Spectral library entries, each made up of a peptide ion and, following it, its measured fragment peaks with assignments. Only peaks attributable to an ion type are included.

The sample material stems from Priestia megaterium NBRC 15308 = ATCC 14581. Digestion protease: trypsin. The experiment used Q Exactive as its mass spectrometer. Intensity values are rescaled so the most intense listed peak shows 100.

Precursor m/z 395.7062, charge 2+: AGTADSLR
74.061 81 imm T
86.097 64 imm L/I
101.071 34 a2
112.087 5 imm R-NH3
129.066 45 b2
158.093 13 y1-NH3
175.119 52 y1
212.103 43 b3-H2O
230.113 16 b3
271.174 3 y2-NH3
272.148 4 y5-H2O^2
283.140 5 b4-H2O
288.202 11 y2
375.235 74 y3
490.262 72 y4
561.298 30 y5
644.334 9 y6-H2O
701.356 100 y7-H2O
Conf.: 0.99

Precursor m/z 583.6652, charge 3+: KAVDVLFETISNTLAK
129.102 48 y1-H2O
130.086 18 y1-NH3
143.118 8 internal AV-CO
147.113 23 y1
171.113 7 internal AV
185.165 7 internal VL-CO
187.107 9 internal VD-CO
187.144 30 internal TI-CO
200.140 8 b2
201.123 8 y2-NH3
202.082 13 internal SN
213.160 5 internal VL
215.103 9 internal VD
215.138 13 internal TI
216.098 5 internal NT
218.150 27 y2
249.123 13 internal FE-CO
277.118 13 internal FE
281.196 15 b3-H2O
285.119 24 internal SNT-H2O
286.140 15 internal AVD
299.206 11 b3
303.130 21 internal SNT
314.170 6 internal VDV
328.185 10 internal DVL
331.233 8 y3
385.208 5 internal AVDV
396.223 7 b4-H2O
414.235 10 b4
416.214 7 internal TISN
427.256 6 internal VDVL
432.282 10 y4
495.289 7 b5-H2O
513.302 26 b5
546.324 17 y5
598.396 5 a6
615.347 6 y6-H2O
626.387 52 b6
633.356 100 y6
746.440 18 y7
773.458 17 b7
847.484 15 y8
958.523 7 y9-H2O
985.531 5 b9-H2O
Conf.: 0.99

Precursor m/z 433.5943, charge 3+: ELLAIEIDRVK
102.055 27 a1
112.087 9 imm R-NH3
129.102 100 y1-H2O
130.086 26 y1-NH3
147.113 39 y1
215.139 91 a2
225.122 23 b2-H2O
243.134 33 b2
338.206 21 b3-H2O
371.216 35 y6-H2O^2
402.280 36 y3
436.763 24 y7^2
517.312 13 y4
630.391 64 y5
741.422 15 y6-H2O
759.434 77 y6
Conf.: 0.99

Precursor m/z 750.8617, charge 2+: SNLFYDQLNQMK
120.081 18 imm F
129.102 8 y1-H2O
130.086 7 y1-NH3
136.075 14 imm Y
147.113 10 y1
174.088 2 a2
184.071 5 b2-H2O
185.056 16 b2-NH3
202.082 100 b2
228.133 3 internal NL
233.165 9 internal LF-CO
244.092 2 internal DQ
261.159 4 internal LF
278.153 9 y2
287.172 4 a3
298.142 4 b3-NH3
315.166 25 b3
357.175 3 internal DQL
388.203 4 y3-H2O
389.183 8 y3-NH3
407.158 3 internal YDQ
503.228 6 y4-NH3
520.253 7 y4
633.335 5 y5
744.373 5 y6-NH3
761.399 2 y6
876.421 5 y7
1039.478 5 y8
1186.554 2 y9
Conf.: 0.99